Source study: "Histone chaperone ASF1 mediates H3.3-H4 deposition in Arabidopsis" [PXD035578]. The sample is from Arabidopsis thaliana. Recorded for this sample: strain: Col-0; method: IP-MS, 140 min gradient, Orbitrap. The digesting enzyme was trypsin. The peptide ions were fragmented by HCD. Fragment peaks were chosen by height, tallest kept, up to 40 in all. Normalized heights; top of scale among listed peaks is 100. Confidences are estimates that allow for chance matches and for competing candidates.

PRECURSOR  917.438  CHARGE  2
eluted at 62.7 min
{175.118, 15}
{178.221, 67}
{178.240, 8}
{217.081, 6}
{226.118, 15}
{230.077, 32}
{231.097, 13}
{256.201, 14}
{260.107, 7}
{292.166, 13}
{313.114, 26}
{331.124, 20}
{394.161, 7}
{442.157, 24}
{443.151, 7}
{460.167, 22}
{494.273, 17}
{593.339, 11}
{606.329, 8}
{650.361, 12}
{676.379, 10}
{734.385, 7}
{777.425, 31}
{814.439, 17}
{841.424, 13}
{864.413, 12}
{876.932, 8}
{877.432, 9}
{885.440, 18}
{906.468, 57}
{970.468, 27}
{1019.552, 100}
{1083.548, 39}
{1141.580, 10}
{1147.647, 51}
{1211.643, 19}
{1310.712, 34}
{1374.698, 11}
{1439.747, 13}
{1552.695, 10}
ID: NDTEYKLETM(+15.99)VGVYR, probability 0.99
PTMs: oxidation on M10; Explained intensity: 73%; Bonds covered: 10 of 14; Source protein: Small ribosomal subunit protein eS7y (RPS7B, Q9M885); Location: 161-175; Measured neutral mass: 1832.861 Da; Order not shown by the fragments: N1-D2, T9-M10, G12-Y14
Labelled peaks: 175.118 -> y1, 230.077 -> b2, 313.114 -> b3-H2O, 331.124 -> b3, 394.161 -> int(TEY), 442.157 -> b4-H2O, 460.167 -> b4, 494.273 -> y4, 593.339 -> y5, 606.329 -> y10(2+), 676.379 -> y6-CH4SO, 777.425 -> y7-CH4SO, 841.424 -> y7, 864.413 -> b7, 885.440 -> precursor-CH4SO(2+), 906.468 -> y8-CH4SO, 970.468 -> y8, 1019.552 -> y9-CH4SO, 1083.548 -> y9, 1147.647 -> y10-CH4SO, 1211.643 -> y10, 1310.712 -> y11-CH4SO, 1374.698 -> y11, 1439.747 -> y12-CH4SO